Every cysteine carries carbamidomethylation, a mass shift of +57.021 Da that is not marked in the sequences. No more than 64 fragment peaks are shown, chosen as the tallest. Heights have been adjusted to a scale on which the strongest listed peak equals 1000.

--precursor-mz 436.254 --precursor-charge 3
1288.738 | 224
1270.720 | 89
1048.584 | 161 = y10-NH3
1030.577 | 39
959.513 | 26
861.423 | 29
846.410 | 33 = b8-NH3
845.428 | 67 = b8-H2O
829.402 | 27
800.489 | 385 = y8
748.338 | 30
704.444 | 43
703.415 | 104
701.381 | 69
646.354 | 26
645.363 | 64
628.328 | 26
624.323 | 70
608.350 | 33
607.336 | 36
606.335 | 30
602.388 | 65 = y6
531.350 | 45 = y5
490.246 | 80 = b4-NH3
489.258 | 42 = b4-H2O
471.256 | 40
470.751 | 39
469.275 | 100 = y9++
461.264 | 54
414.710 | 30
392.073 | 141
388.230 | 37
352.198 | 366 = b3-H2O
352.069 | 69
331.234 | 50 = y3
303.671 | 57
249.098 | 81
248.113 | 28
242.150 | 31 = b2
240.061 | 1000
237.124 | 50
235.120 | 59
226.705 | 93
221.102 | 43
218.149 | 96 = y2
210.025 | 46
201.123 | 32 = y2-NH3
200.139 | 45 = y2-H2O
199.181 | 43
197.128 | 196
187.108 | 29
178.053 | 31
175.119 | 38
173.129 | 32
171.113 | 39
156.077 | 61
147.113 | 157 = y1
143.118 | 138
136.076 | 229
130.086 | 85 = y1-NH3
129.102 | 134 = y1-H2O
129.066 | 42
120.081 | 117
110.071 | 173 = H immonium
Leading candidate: QIQHPTASLIAK (0.99)
Modifications: none
Elemental formula: C58H99N17O17
Theoretical neutral mass: 1305.7405 Da
Share of listed intensity explained: 36%
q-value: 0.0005
Precursor neutral mass: 1305.740 Da
Cleavage: one end was not made by the enzyme
Order taken from the database: Q1-I2, P5-T6, S8-L9

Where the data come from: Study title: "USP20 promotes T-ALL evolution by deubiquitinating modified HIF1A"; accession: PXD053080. Material from Homo sapiens was analysed. Sample conditions: material: cell lysate immunoprecipitate; genotype: USP20-Flag overexpression; treatment: anti-Flag (USP20-Flag) pull-down. Proteolysis: trypsin. For these measurements the instrument was Orbitrap Exploris 480. These are deconvoluted peaks, so an ion of higher charge, the precursor included, can appear at its 1+ m/z.